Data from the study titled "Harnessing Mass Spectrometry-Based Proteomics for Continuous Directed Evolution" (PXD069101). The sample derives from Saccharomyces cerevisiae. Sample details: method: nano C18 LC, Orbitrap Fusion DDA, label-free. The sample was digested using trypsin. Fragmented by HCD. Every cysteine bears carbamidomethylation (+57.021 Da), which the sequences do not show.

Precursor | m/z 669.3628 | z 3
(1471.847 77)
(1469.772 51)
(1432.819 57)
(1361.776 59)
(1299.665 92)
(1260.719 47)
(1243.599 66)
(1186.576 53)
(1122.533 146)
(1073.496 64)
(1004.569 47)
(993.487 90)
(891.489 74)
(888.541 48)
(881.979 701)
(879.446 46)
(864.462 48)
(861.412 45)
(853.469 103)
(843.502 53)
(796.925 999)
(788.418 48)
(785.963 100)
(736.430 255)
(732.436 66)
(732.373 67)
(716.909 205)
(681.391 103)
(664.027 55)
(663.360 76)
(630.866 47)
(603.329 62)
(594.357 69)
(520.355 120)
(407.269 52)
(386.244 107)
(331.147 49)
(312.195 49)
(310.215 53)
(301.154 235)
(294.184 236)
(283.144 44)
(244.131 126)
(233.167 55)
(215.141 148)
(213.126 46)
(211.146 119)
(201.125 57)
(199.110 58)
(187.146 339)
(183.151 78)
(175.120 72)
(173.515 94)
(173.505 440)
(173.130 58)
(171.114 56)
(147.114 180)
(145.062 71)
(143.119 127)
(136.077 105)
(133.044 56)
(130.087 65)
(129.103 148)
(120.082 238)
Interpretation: SGVGICATCVLRPDLLFK (confidence 99%)
PTMs: only the fixed ones; Mass error: +8.8 ppm; Intensity explained: 56%; Backbone bonds with an ion: 13 of 17; Source protein: V-type proton ATPase subunit c (VMA3, P25515); Organism: Saccharomyces cerevisiae; Observed mass: 2005.067 Da; Residues the ladder does not order: S1-G2, C9-L11, P13-D14
Peak annotations: y1 = 147.114, y2 = 294.184, y3 = 407.269, y4 = 520.355, y6 = 732.436, y7 = 888.541, y10 = 1260.719, y10^2 = 630.866, y11 = 1361.776, y11^2 = 681.391, y12 = 1432.819, y12^2 = 716.909, y13^2 = 796.925, y14^2 = 853.469, y15^2 = 881.979, b2 = 145.062, b3 = 244.131, b4 = 301.154, y1-H2O = 129.103, y1-NH3 = 130.087, y13-NH3^2 = 788.418, b4-H2O = 283.144, prec-H2O^3 = 663.360, int(GI-CO) = 143.119, int(GI) = 171.114, int(GIC) = 331.147, imm. F = 120.082, imm. C(cam) = 133.044